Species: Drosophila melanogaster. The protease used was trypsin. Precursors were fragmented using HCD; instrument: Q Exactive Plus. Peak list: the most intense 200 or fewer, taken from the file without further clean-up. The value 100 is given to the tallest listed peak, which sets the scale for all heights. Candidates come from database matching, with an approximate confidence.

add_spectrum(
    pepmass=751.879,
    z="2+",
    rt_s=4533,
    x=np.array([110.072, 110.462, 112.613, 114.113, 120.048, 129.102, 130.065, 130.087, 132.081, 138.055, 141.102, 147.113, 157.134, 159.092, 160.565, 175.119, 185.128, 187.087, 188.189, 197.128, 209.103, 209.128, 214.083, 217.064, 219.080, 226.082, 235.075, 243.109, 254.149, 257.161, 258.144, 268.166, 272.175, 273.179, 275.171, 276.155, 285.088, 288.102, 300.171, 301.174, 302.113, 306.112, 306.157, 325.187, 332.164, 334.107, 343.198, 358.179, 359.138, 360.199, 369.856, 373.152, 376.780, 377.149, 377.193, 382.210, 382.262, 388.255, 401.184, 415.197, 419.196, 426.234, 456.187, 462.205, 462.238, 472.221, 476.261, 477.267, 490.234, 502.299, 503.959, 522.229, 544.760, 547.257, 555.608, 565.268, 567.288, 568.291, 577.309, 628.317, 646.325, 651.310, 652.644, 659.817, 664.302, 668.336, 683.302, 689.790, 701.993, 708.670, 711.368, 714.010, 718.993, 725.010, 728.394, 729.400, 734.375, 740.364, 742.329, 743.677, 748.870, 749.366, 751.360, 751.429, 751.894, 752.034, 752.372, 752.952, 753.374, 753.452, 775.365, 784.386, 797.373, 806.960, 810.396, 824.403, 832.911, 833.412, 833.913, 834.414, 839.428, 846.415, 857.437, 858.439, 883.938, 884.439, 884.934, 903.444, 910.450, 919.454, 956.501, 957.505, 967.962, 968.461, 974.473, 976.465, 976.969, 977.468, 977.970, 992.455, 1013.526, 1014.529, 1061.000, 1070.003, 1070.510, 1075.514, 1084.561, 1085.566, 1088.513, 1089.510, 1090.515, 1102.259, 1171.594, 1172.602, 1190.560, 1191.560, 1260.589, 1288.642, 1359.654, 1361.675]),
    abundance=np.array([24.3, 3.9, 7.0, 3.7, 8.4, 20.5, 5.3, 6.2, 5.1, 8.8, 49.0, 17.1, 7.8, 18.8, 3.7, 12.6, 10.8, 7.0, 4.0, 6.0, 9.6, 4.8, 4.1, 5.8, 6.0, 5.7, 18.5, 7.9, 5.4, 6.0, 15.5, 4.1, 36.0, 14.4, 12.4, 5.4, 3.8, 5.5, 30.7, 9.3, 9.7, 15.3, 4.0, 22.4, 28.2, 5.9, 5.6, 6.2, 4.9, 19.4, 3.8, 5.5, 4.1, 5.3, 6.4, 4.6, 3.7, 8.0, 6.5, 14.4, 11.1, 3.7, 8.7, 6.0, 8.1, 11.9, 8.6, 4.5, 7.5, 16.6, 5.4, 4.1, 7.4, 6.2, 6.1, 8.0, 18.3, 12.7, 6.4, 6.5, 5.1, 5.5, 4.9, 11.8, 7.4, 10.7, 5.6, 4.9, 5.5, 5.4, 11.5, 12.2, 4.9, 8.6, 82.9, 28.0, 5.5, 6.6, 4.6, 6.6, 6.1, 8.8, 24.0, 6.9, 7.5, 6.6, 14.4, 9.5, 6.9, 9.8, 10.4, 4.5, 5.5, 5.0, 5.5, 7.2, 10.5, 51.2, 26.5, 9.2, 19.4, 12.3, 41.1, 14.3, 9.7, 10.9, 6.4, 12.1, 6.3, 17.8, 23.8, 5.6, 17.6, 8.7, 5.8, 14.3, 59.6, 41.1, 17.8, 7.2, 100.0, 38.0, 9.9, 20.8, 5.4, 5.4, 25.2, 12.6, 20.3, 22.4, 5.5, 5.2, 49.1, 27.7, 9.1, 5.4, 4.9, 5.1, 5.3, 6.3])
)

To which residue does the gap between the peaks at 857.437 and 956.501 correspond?
Here the gap is 99.064, a match for valine (V) with its residue mass of 99.068.

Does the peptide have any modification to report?
Yes: oxidation on M3.

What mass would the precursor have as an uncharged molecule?
1501.743 Da, where the mass equals 2 times (m/z − 1.00728).

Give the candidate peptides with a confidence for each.
LAM[+15.9949]SAGVEPENIQK (secure)

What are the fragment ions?
m/z 1013.526: y9
m/z 728.394: y6
m/z 1171.594: y11
m/z 857.437: y7
m/z 1014.529: y9 M+1
m/z 332.164: b3
m/z 729.400: y6 M+1
m/z 1172.602: y11 M+1
m/z 1084.561: y10
m/z 956.501: y8
m/z 129.102: y1-H2O
m/z 839.428: y7-H2O
m/z 147.113: y1
m/z 502.299: y4
m/z 258.144: y2-NH3
m/z 306.112: internal AM[+15.9949]S
m/z 858.439: y7 M+1
m/z 1085.566: y10 M+1
m/z 275.171: y2
m/z 472.221: b5-H2O
m/z 659.817: y12 2+
m/z 711.368: y6-NH3
m/z 419.196: b4
m/z 185.128: b2
m/z 775.365: b8
m/z 462.238: a5
m/z 388.255: y3
m/z 157.134: a2
m/z 490.234: b5
m/z 628.317: b7-H2O
m/z 401.184: b4-H2O
m/z 130.087: y1-NH3
m/z 547.257: b6
m/z 257.161: y2-H2O
m/z 957.505: y8 M+1
m/z 651.310: y12-NH3 2+
m/z 288.102: internal AM[+15.9949]S-H2O
m/z 377.149: internal AM[+15.9949]SA
m/z 646.325: b7
m/z 268.166: b3-CH4SO
m/z 426.234: b5-CH4SO

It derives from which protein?
Muscle-specific protein 300 kDa (Msp300, M9MRD1), residues 11689 to 11702.

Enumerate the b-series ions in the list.
b2, b3, b4, b5, b6, b7 and b8.

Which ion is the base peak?
Assignment for m/z 1013.526: y9, i.e. the last 9 residues (GVEPENIQK), charge 1+.

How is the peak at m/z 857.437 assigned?
For m/z 857.437, the assignment is y7: the last 7 residues (EPENIQK), charge 1+.